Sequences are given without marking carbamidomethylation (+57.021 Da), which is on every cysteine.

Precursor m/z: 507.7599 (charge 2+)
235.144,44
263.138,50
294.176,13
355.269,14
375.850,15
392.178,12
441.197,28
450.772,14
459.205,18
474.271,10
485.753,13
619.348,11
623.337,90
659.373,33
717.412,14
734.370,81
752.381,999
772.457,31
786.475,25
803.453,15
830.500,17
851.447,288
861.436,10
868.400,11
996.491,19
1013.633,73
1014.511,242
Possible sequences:
1. YVEDK[hydroxyisobutyryl]FK (0.90)
PTMs: hydroxyisobutyrylation on K5
Molecular formula: C48H71N9O15
Calculated monoisotopic mass: 1013.5070 Da
Precursor error: -1.7 ppm
Share of listed intensity explained: 86%
Backbone bonds with an ion: 5 of 6
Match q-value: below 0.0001
Measured neutral mass: 1013.505 Da
Stretches of unproven order: D4-K5
Matched peaks: 235.144 = a2; 263.138 = b2; 294.176 = y2; 392.178 = b3; 441.197 = EDK[hydroxyisobutyryl]-H2O internal; 459.205 = EDK[hydroxyisobutyryl] internal; 623.337 = y4; 734.370 = y5-H2O; 752.381 = y5; 851.447 = y6; 868.400 = b6; 1014.511 = prec

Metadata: Source organism: Mus musculus. Recorded for this sample: material: kidney. Digested with trypsin. Instrument: timsTOF Pro. Where isotope peaks gave a fragment's charge, it was converted to its singly charged m/z.